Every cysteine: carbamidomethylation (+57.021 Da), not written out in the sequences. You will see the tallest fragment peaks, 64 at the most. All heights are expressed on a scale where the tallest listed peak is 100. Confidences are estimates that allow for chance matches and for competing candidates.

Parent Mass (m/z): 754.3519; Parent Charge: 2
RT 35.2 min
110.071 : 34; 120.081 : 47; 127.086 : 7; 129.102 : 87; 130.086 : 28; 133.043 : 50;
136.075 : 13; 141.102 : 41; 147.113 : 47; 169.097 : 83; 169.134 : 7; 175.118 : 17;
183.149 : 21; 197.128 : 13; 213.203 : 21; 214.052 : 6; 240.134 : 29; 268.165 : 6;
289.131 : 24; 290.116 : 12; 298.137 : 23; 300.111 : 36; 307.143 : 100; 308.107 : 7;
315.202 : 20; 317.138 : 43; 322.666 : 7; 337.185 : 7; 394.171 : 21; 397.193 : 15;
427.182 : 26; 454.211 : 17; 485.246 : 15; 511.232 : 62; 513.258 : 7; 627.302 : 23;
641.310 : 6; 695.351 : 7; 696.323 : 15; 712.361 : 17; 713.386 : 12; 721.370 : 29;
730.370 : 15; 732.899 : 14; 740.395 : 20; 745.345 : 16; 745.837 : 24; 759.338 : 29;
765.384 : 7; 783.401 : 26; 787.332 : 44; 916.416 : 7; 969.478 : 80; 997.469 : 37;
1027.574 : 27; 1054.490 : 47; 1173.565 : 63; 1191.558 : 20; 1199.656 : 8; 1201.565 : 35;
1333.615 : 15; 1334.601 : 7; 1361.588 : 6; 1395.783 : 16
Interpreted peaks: 307.14 [y2], 129.10 [y1-H2O], 969.48 [a8], 1173.57 [a10], 511.23 [y4], 133.04 [a1], 120.08 [imm F], 1054.49 [b9], 147.11 [y1], 787.33 [b6], 317.14 [b2], 997.47 [b8], 300.11 [b2-NH3], 1201.57 [b10], 759.34 [a6], 721.37 [y6], 130.09 [y1-NH3], 745.84 [parent-NH3^2], 289.13 [y2-H2O], 627.30 [b5], 394.17 [b6^2], 1191.56 [y10], 454.21 [y3], 745.35 [parent-H2O^2], 197.13 [internal PV], 290.12 [y2-NH3], 169.13 [internal PV-CO], 308.11 [internal FC], 513.26 [b4], 1361.59 [b11], 268.17 [internal PIG]
Sequences that fit:
  CRPVNCPIGFCK (confidence 0.99)
Modified residues: only the fixed ones
Calculated mass: 1506.6894 Da
Precursor mass error: -0.1 ppm
Bonds covered: 8 of 11
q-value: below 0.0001

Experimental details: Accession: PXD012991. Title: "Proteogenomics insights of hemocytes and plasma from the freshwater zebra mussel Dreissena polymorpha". Sample: Dreissena polymorpha. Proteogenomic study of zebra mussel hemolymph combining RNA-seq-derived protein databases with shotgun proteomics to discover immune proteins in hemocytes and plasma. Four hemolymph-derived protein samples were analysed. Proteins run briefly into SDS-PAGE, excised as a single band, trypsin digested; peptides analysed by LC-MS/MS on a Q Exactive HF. The digesting enzyme was trypsin.